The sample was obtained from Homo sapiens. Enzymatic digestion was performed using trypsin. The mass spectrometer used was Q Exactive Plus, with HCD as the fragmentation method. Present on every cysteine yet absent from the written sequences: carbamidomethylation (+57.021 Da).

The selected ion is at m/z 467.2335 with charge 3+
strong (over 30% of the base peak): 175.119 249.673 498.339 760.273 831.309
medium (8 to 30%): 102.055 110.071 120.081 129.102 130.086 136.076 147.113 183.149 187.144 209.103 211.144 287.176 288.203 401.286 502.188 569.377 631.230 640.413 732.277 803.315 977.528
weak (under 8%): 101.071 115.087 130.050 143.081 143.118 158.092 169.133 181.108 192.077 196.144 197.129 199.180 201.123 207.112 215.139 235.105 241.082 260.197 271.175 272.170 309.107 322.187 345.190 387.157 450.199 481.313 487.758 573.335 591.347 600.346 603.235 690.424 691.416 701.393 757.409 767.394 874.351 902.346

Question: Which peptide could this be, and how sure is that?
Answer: DRDDEEAAPLLR, near certain, 99%

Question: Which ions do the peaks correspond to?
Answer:
y4 498.339
b6 760.273
y4++ 249.673
b7 831.309
y1 175.119
b5 631.230
Imm-E 102.055
y3 401.286
b4 502.188
y5 569.377
y2 288.203
int(PL-CO) 183.149
a7 803.315
y6 640.413
int(PL) 211.144
a6 732.277
y4-NH3 481.313
y2-NH3 271.175
a8 874.351
b8 902.346
a5 603.235
y1-NH3 158.092
int(AA-CO) 115.087
b3 387.157
int(AA) 143.081

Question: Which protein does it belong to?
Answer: H(+)/Cl(-) exchange transporter 7 (CLCN7, P51798), residues 14 to 25.